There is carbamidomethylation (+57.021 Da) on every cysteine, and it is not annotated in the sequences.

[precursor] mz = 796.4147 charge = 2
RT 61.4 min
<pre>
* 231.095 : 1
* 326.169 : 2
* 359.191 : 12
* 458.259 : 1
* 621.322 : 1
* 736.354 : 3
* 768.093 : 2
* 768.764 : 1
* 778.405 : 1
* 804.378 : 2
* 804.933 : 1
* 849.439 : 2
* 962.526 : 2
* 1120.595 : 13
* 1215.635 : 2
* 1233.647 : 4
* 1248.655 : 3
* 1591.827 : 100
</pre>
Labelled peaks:
  359.191 y3
  458.259 y4
  621.322 y5
  736.354 y6
  849.439 y7
  962.526 y8
  1120.595 y10
  1248.655 y11
  231.095 b2
  1233.647 b11
  326.169 b3-H2O
  1215.635 b11-H2O
  1591.827 precursor
ID: ETLQGTLIDYVPDK, almost certain
Modified residues: none
Elemental formula: C71H114N16O25
Precursor error: +0.5 ppm
Bonds covered: 9 of 13
Species: Cuniculiplasma divulgatum
Residues whose order the peaks leave open: E1-T2, G5-T6, P12-K14

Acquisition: Organism(s): Cuniculiplasma divulgatum. Recorded for this sample: strain: S5 (JCM 30642T); material: cells; medium: modified DSMZ medium 88. Digestion: trypsin.